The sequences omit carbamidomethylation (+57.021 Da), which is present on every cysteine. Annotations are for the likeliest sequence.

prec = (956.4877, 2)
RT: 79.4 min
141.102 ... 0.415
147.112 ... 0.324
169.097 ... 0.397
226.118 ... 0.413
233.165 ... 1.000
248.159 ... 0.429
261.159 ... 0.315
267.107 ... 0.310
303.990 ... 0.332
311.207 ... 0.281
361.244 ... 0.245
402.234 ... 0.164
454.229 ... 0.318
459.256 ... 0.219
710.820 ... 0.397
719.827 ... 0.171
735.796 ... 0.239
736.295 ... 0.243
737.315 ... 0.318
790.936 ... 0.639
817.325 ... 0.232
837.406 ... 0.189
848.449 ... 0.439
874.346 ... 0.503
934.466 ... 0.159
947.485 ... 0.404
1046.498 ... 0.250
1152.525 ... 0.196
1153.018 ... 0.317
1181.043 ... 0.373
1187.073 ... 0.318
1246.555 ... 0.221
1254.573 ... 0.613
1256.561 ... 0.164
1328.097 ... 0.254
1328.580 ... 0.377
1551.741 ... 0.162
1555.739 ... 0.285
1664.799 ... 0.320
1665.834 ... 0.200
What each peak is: 147.11 y1 | 248.16 y2 | 361.24 y3 | 790.94 y14++ | 848.45 y15++ | 719.83 b13++ | 1551.74 b14 | 1664.80 b15 | 710.82 b13-H2O++ | 947.49 p-H2O++
Ranked matches:
#1 TDDYGRDLSSVQTLLTK (very likely, 90%)
Molecular formula: C81H134N22O31
Error: +1.2 ppm
Share of listed intensity explained: 27%
Bonds covered: 6 of 16
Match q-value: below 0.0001
From protein: Spectrin alpha chain, non-erythrocytic 1 (SPTAN1, A0A3Q1N827)
Taxon: Bos taurus
Measured neutral mass: 1910.961 Da
Order not shown by the fragments: T1-D2, Y4-T13

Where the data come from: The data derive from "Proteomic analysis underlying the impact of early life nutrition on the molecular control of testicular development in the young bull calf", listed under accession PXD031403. Material from Bos taurus was analysed. Sample details: material: testes parenchyma. Enzymatic digestion was performed using trypsin. Instrument: Q Exactive (fragmentation by HCD).